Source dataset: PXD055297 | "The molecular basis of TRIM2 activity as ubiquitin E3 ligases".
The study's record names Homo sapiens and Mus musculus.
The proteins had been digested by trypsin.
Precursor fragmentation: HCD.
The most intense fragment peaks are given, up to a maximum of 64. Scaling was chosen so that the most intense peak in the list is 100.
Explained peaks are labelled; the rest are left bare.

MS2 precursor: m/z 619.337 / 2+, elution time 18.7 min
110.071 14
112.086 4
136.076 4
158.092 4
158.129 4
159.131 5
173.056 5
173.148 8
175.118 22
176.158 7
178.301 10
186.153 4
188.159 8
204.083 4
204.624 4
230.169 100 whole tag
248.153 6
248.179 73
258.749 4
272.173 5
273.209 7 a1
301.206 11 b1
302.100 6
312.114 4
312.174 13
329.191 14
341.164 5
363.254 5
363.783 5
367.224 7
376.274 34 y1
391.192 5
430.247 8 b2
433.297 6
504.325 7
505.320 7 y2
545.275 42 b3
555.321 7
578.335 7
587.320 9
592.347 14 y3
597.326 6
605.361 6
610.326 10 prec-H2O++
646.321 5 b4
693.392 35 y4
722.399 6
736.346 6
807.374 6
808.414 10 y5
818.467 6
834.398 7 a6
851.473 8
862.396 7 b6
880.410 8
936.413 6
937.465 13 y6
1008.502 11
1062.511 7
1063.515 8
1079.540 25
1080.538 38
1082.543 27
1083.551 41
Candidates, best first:
1. (tmt)-AEDTSEK(tmt), 99%
Modified residues: a TMT 6/10/11-plex tag on the N-terminus and a TMT 6/10/11-plex tag on K7; Protein: Nuclear pore complex protein Nup50 (Nup50, Q9JIH2); Position in protein: 243-249; Species: Mus musculus; Measured neutral mass: 1236.659 Da; Order taken from the database: none